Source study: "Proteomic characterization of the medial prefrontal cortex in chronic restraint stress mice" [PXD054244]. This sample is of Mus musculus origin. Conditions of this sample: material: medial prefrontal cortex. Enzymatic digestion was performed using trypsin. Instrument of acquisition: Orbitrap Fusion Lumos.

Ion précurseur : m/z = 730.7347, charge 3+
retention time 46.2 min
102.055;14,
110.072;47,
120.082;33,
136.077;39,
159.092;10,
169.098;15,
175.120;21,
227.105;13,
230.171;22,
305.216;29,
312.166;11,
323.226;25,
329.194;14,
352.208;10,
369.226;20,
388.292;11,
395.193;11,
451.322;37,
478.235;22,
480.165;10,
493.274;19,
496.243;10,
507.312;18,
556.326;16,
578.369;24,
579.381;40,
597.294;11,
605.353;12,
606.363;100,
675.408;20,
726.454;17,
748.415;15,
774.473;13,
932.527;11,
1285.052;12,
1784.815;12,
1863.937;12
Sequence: (tmtpro)-MGIPPAETEAYFGAK(tmtpro) - 0.90
Chemical formula: C88[13C]14H158N18[15N]4O28S | Monoisotopic mass: 2189.1688 Da | Precursor error: +6.2 ppm | Matched intensity: 48% | Cleavages seen: 5 of 14 | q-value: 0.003 | Protein match: Potassium voltage-gated channel subfamily KQT member 2 (Kcnq2, Q9Z351) | Order not shown by the fragments: M1-G2, P4-Y11, G13-A14
Matched peaks:
| m/z | ion |
|---|---|
| 606.363 | b(3) |
| 579.381 | y(3) |
| 136.077 | imm(Y) |
| 451.322 | y(1) |
| 120.082 | imm(F) |
| 305.216 | whole tag |
| 578.369 | a(3) |
| 493.274 | b(2) |
| 726.454 | y(4) |
| 102.055 | imm(E) |
| 395.193 | internal PPAE |
| 496.243 | internal PPAET |